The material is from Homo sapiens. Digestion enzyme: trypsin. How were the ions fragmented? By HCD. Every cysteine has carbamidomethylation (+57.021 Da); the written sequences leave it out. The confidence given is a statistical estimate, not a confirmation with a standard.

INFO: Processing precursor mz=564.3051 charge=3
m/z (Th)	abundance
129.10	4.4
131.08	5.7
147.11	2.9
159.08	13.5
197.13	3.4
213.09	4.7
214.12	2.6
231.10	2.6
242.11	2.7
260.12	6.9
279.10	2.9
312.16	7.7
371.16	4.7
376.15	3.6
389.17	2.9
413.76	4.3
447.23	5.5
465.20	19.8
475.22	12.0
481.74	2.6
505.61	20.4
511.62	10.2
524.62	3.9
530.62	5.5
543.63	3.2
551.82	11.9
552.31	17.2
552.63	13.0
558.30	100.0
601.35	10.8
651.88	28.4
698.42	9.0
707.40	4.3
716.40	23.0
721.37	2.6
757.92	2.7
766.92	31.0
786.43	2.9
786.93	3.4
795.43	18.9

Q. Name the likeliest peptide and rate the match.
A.
- TGTETVFEKPKAGPTK | confident, 99%

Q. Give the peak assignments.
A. 147.11 is y1, 698.42 is y7, 413.76 is y8++, 551.82 is y10++, 601.35 is y11++, 651.88 is y12++, 716.40 is y13++, 766.92 is y14++, 511.62 is y14+++, 795.43 is y15++, 530.62 is y15+++, 159.08 is b2, 260.12 is b3, 389.17 is b4, 129.10 is y1-H2O, 707.40 is y13-H2O++, 757.92 is y14-H2O++, 786.43 is y15-H2O++, 786.93 is y15-NH3++, 242.11 is b3-H2O, 371.16 is b4-H2O, 131.08 is a2, 558.30 is prec-H2O+++, 213.09 is internal TE-H2O, 231.10 is internal TE